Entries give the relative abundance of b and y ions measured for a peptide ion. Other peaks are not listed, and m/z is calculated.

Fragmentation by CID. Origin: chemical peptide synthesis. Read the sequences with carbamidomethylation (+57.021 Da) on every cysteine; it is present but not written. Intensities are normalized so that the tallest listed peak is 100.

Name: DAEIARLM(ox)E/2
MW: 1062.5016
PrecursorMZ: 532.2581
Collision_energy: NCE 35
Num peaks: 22
148.060 1 y1
187.071 12 b2
295.096 16 y2
316.114 45 b3
318.163 1 y5++
328.672 1 b6++
374.705 2 y6++
385.214 2 b7++
408.180 20 y3
429.198 38 b4
439.226 21 y7++
458.731 47 b8++
474.745 2 y8++
500.235 43 b5
564.281 31 y4
635.318 100 y5
656.336 24 b6
748.402 52 y6
769.420 26 b7
877.445 11 y7
916.456 33 b8
948.482 1 y8

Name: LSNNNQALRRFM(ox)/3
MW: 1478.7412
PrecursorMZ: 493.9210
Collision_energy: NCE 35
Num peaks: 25
166.053 4 y1
201.123 7 b2
235.115 1 y3++
313.122 2 y2
313.166 2 y4++
315.166 1 b3
369.708 2 y5++
405.226 4 y6++
429.209 3 b4
469.223 7 y3
469.255 7 y7++
506.270 1 b9++
526.277 9 y8++
543.252 1 b5
583.298 11 y9++
584.321 8 b10++
625.324 1 y4
640.320 76 y10++
657.855 7 b11++
671.311 1 b6
683.836 100 y11++
738.408 1 y5
742.348 1 b7
809.445 1 y6
855.432 1 b8

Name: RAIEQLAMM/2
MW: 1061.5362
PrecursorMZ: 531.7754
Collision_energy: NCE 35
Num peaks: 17
150.058 2 y1
228.146 1 b2
281.099 45 y2
341.230 3 b3
352.136 8 y3
356.211 4 b6++
391.730 34 b7++
457.250 97 b8++
465.220 6 y4
470.272 5 b4
593.279 3 y5
598.331 7 b5
711.415 20 b6
722.321 2 y6
782.452 100 b7
835.405 1 y7
913.492 62 b8

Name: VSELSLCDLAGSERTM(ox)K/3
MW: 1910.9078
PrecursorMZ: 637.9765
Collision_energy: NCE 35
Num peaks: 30
187.108 5 b2
276.152 1 y4++
316.150 5 b3
384.189 2 y6++
395.196 1 y3
412.700 3 y7++
429.234 11 b4
448.219 3 y8++
504.761 18 y9++
516.266 3 b5
562.274 5 y10++
629.350 27 b6
642.290 4 y11++
680.340 2 y5
698.832 31 y12++
742.348 96 y13++
759.367 1 b14++
767.372 1 y6
798.890 49 y14++
809.891 1 b15++
824.393 1 y7
863.411 100 y15++
895.430 3 y8
904.408 2 b8
906.927 61 y16++
1008.514 1 y9
1088.529 1 b10
1123.541 1 y10
1145.551 1 b11
1396.656 1 y12

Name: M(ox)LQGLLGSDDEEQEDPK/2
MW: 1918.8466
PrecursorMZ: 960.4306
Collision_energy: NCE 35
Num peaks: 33
359.193 3 y3
389.185 7 b3
446.207 2 b4
488.235 3 y4
495.207 5 y8++
559.291 10 b5
596.236 1 y10++
616.294 6 y5
672.375 24 b6
681.289 1 y12++
729.396 7 b7
737.831 1 y13++
745.336 8 y6
766.342 1 y14++
816.428 6 b8
830.371 13 y15++
874.379 10 y7
886.913 2 y16++
989.406 7 y8
1046.482 2 b10
1104.433 18 y9
1175.525 4 b11
1191.465 24 y10
1248.486 100 y11
1304.568 5 b12
1361.570 50 y12
1432.626 3 b13
1474.654 4 y13
1531.676 23 y14
1561.669 6 b14
1659.734 3 y15
1676.696 36 b15
1773.748 1 b16

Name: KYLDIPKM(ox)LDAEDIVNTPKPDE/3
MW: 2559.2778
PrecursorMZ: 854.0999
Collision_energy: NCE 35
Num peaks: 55
263.087 2 y2
292.166 4 b2
293.148 1 y5++
317.184 1 b5++
360.140 36 y3
405.250 16 b3
450.227 2 y8++
488.235 12 y4
503.276 10 b8++
520.277 23 b4
559.818 4 b9++
564.283 5 y10++
585.288 60 y5
617.331 38 b10++
633.361 80 b5
664.322 5 y12++
686.336 36 y6
717.371 27 b12++
721.836 25 y13++
730.413 12 b6
774.884 73 b13++
778.378 9 y14++
800.378 100 y7
831.426 93 b14++
858.508 5 b7
880.961 92 b15++
899.447 80 y8
915.943 11 y16++
937.982 30 b16++
964.469 47 y17++
988.506 75 b17++
1005.544 7 b8
1012.531 40 y9
1021.012 54 y18++
1078.525 18 y19++
1101.080 68 b19++
1118.628 11 b9
1127.558 34 y10
1135.067 15 y20++
1149.606 8 b20++
1207.120 13 b21++
1216.599 97 y21++
1233.655 8 b10
1256.600 11 y11
1304.692 5 b11
1327.638 20 y12
1433.734 4 b12
1442.665 4 y13
1548.761 2 b13
1555.749 4 y14
1702.784 1 y15
1760.914 1 b15
1874.957 1 b16
1927.932 1 y17
1976.005 1 b17

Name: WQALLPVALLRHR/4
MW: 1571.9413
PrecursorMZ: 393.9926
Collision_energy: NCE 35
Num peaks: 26
175.119 1 y1
232.154 1 y5+++
255.833 1 y6+++
288.856 1 y7+++
291.185 1 y4++
312.178 1 y2
315.145 1 b2
321.207 100 y8+++
347.727 1 y5++
358.901 2 y9+++
383.246 9 y6++
386.182 1 b3
420.275 1 y11+++
432.780 6 y7++
462.961 1 y12+++
466.950 1 b12+++
481.306 76 y8++
499.266 30 b4
537.848 1 y9++
581.363 1 y4
594.390 1 y10++
612.350 15 b5
631.393 1 b11++
709.403 1 b6
808.472 1 b7
879.509 1 b8

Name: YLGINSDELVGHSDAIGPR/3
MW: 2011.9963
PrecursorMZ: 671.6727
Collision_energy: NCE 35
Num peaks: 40
257.161 1 y5++
272.172 1 y2
277.155 6 b2
314.674 1 y6++
329.193 1 y3
334.176 3 b3
358.190 1 y7++
426.720 1 y8++
442.277 1 y4
447.260 1 b4
455.230 2 y9++
504.765 1 y10++
513.314 1 y5
561.303 1 b5
561.307 1 y11++
625.828 2 y12++
628.341 1 y6
648.335 1 b6
649.822 1 b12++
683.341 1 y13++
715.373 1 y7
726.857 4 y14++
750.852 1 b14++
763.362 1 b7
783.879 23 y15++
786.370 1 b15++
840.421 4 y16++
842.912 1 b16++
852.432 1 y8
868.932 100 y17++
892.405 1 b8
909.454 2 y9
925.474 3 y18++
1005.489 1 b9
1008.522 1 y10
1104.557 1 b10
1121.606 1 y11
1161.579 1 b11
1250.649 1 y12
1298.638 1 b12